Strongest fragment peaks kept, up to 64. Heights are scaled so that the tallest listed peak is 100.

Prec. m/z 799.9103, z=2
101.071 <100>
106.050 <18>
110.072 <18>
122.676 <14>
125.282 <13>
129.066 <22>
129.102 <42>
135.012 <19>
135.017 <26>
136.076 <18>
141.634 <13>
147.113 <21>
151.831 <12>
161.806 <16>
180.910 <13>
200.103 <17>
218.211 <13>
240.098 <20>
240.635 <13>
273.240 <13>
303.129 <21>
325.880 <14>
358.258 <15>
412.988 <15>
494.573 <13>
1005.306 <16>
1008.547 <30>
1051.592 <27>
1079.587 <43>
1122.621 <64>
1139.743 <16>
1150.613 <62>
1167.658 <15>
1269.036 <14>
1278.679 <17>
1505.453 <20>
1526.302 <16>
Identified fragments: y1 (106.050), b8 (1008.547), b9 (1079.587), b10 (1150.613), b11 (1278.679), y3-H2O (303.129), a9 (1051.592), a10 (1122.621), imm Q (101.071)
Best match: (pyro)-QKEERLLQAAQQSS
Conf.: fairly confident
Also possible: nothing close
Mods: cyclisation to pyroglutamate on the N-terminus
Elemental formula: C66H111N21O25
Monoisotopic mass: 1597.8060 Da
Explained intensity: 44%
Cleavages seen: 5 of 13
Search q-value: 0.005
Source protein: Protein PET100 homolog, mitochondrial (Pet100, P0DJE0)
Location: 63-76
Species: Mus musculus
Order taken from the database: Q1-Q8, Q12-S13

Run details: Taxon: Mus musculus. Conditions of this sample: fraction: SAX fraction pH 11. The protein sample was treated with trypsin for digestion. Tandem mass spectra were obtained by HCD.